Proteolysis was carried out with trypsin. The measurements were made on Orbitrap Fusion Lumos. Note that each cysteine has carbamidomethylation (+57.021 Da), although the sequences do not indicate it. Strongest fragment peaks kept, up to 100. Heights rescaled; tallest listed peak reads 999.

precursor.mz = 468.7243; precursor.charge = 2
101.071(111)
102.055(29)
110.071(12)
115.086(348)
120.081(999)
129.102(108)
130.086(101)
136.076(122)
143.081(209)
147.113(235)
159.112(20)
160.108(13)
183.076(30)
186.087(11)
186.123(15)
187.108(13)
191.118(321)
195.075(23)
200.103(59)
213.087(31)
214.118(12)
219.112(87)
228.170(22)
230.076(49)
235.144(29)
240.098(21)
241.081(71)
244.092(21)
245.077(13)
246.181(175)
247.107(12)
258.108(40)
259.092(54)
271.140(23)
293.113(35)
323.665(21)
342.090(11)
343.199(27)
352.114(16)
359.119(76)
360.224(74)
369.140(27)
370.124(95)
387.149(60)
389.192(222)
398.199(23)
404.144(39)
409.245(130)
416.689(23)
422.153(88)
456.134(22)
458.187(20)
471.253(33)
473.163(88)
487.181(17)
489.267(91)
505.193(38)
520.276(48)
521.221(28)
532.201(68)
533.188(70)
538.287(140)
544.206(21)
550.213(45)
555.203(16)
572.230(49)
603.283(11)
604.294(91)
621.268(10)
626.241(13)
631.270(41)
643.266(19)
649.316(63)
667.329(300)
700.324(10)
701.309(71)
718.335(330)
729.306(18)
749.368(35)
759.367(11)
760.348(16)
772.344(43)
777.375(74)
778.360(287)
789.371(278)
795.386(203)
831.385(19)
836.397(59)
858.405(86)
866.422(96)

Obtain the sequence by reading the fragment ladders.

The neutral mass of the precursor (m/z 468.7243, 2+) is 935.434 Da.

y ions, from the C-terminus, starting at water plus a proton (19.018):
y1 147.113: +128.095 = K
y2 246.181: +99.068 = V
y3 360.224: +114.043 = N
y4 489.267: +129.043 = E
y5 604.294: +115.027 = D
y6 718.335: +114.041 = N
y7 789.371: +71.036 = A
Delta (MH+ - last y): 147.07 = F

matched_peptide = FANDENVK; calculated_mass = 935.435 Da.

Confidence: near certain
Fragment matches:
102.055 Imm-E
120.081 Imm-F
129.102 y(1)-H2O
130.086 y(1)-NH3
147.113 y(1)
186.087 int. AN
186.123 int. NV-CO
191.118 a(2)
214.118 int. NV
219.112 b(2)
228.170 y(2)-H2O
230.076 int. ND
244.092 int. EN
245.077 int. DE
246.181 y(2)
343.199 y(3)-NH3
359.119 int. NDE
360.224 y(3)
458.187 int. DENV
471.253 y(4)-H2O
473.163 int. NDEN
489.267 y(4)
604.294 y(5)
700.324 y(6)-H2O
701.309 y(6)-NH3
718.335 y(6)
772.344 y(7)-NH3
789.371 y(7)